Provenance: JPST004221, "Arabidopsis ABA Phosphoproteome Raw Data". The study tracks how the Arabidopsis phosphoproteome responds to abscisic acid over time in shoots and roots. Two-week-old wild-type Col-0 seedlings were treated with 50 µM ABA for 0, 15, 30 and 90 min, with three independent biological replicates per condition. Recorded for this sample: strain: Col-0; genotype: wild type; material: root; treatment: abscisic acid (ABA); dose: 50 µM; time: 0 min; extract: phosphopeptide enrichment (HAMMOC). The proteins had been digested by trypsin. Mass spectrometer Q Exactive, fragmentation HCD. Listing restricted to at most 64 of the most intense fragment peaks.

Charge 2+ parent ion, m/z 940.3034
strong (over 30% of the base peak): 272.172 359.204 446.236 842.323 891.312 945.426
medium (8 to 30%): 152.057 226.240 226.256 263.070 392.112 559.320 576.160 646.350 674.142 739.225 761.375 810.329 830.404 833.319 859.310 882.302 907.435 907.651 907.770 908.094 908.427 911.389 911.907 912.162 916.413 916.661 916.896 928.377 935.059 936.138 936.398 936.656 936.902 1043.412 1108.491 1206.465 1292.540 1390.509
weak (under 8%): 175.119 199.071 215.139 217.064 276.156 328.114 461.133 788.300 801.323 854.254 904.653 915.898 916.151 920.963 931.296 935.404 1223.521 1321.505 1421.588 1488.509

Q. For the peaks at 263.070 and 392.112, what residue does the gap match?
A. That is a gap of 129.042, so it matches glutamate (E) (residue mass 129.043).

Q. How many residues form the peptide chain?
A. It contains 15 residues.

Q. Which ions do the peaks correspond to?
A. y1 +R (175.119) | y2 +P (272.172) | y3 +S (359.204) | y4 +S (446.236) | y5 +L (559.320) | y6 +S (646.350) | y7 +D (761.375) | y8 +S(ph) (928.377) | y9 +D (1043.412) | y10 +Y (1206.465) | y11 +D (1321.505) | b2 +M(ox)D (263.070) | b3 +E (392.112) | b5 +S(ph)D (674.142) | y8-H3PO4 (830.404) | y9-H3PO4 (945.426) | y10-H3PO4 (1108.491) | y11-H3PO4 (1223.521) | y12-H3PO4 (1390.509) | b2-CH4SO (199.071) | b3-CH4SO (328.114) | b4-H3PO4 (461.133) | b5-H3PO4 (576.160) | b6-H3PO4 (739.225) | b7-H3PO4 (854.254) | parent-H3PO4++ (891.312) | parent-H2O++ (931.296)

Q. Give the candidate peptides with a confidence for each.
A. M(ox)DES(ph)DYDS(ph)DSLSSPR
Estimated confidence: secure

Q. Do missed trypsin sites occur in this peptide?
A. None.

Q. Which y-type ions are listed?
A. y1, y2, y3, y4, y5, y6, y7, y8, y9, y10 and y11.

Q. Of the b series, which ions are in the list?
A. b2, b3 and b5.

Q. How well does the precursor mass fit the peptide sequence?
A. With a calculated m/z of 940.3025, the error comes to +1.0 ppm.